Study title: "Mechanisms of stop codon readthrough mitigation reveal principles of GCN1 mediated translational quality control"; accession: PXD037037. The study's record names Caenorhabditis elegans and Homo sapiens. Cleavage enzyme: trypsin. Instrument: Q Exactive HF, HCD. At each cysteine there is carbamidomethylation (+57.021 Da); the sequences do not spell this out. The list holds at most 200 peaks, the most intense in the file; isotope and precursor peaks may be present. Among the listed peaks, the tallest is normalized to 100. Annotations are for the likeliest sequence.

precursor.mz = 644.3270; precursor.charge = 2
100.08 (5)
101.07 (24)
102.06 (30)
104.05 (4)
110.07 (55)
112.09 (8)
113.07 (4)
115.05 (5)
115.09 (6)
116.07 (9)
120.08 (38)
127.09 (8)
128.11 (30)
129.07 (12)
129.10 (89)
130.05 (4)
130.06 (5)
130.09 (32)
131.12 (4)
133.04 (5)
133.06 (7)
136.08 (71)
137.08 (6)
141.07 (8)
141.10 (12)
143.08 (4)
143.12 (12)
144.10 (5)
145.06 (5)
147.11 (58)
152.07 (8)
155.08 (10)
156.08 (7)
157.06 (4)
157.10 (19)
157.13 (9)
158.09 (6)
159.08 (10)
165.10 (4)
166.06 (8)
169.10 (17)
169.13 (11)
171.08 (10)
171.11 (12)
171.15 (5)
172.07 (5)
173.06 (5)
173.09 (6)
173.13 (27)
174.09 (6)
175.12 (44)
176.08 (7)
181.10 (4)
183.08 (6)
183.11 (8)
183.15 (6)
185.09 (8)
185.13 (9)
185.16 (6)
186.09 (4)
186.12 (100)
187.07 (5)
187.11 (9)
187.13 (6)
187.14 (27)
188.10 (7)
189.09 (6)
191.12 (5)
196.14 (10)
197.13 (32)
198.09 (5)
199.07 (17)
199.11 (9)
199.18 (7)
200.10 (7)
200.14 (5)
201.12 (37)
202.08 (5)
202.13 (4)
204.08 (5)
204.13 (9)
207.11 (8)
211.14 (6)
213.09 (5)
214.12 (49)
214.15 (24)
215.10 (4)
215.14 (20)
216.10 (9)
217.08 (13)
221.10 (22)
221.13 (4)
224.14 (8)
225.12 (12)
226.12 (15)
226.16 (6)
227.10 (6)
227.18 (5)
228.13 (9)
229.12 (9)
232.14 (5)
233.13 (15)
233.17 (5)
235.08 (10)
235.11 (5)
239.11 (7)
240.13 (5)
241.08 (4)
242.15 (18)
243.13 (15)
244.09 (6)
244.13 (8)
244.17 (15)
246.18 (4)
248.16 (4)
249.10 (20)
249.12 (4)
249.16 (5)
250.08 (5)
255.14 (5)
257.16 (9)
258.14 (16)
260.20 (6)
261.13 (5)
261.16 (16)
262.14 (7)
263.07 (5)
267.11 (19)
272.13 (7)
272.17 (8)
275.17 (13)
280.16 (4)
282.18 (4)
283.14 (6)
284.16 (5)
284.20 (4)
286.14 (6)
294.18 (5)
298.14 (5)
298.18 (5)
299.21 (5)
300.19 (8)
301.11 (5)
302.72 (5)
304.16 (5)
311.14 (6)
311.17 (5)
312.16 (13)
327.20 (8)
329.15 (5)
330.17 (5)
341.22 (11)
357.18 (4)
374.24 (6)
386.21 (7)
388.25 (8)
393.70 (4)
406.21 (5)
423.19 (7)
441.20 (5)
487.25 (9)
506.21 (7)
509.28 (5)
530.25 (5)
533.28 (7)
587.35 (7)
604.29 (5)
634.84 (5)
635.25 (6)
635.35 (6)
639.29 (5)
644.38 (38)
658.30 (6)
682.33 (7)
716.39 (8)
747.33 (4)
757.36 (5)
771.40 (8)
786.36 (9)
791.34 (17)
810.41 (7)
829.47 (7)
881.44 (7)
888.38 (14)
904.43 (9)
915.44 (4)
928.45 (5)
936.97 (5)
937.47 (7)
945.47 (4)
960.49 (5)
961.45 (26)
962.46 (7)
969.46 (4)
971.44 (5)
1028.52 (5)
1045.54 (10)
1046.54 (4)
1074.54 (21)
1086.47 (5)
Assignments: 147.11 (y1 +K) | 262.14 (y2 +D) | 506.21 (y4 +DE) | 635.25 (y5 +E) | 791.34 (y7 +GV) | 904.43 (y8 +L) | 961.45 (y9 +G) | 1074.54 (y10 +I) | 214.12 (b2 +NV) | 327.20 (b3 +I) | 129.10 (y1-18) | 130.09 (y1-17) | 244.13 (y2-18) | 186.12 (a2) | 299.21 (a3) | 228.13 (internal-GLG) | 284.20 (internal-IGL) | 341.22 (internal-IGLG) | 102.06 (imm E) | 187.13 (a2 13C) | 962.46 (y9 13C)
Best match: NVIGLGVEDEDK
Match probability: 99%
Runners-up: none close
Modified residues: none
Formula: C54H90N14O22
Calculated mass: 1286.6354 Da
Share of listed intensity explained: 23%
Backbone bonds with an ion: 8 of 11
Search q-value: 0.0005
From protein: Pre-mRNA-processing factor 6 (prp-6, Q9GRZ2)
Protein positions: 554-565
Protein's organism: Caenorhabditis elegans
Observed mass: 1286.639 Da